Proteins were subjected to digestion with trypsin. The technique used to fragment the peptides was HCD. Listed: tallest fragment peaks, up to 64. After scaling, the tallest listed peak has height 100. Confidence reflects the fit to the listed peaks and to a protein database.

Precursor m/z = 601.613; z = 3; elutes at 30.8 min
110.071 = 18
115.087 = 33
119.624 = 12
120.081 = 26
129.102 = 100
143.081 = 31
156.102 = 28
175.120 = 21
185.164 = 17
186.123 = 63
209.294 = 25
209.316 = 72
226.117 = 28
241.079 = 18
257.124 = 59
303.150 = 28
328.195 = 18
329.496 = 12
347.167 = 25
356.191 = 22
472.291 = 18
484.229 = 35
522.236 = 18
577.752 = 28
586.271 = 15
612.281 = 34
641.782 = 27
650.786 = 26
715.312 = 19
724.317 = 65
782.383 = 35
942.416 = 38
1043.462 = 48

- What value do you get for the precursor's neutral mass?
  1801.817 Da; that is (m/z − 1.00728) times 3.

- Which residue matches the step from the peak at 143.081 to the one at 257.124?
  Here the gap is 114.043, a match for asparagine (N) with its residue mass of 114.043.

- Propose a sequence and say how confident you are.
  * AANVFEQTC[Carbamidomethyl]GLQHGDR	99%

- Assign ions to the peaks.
  - y12^2, 724.317
- b3, 257.124
- y9, 1043.462
- y8, 942.416
- y4, 484.229
- y7, 782.383
- y5, 612.281
- a2, 115.087
- b2, 143.081
- y10-NH3^2, 577.752
- y11-H2O^2, 641.782
- immonium F, 120.081
- y11^2, 650.786
- y3, 347.167
- b4, 356.191
- y1, 175.120
- y12-H2O^2, 715.312
- y9^2, 522.236
- a4, 328.195
- immonium H, 110.071
- y10^2, 586.271

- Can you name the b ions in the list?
  b2, b3 and b4.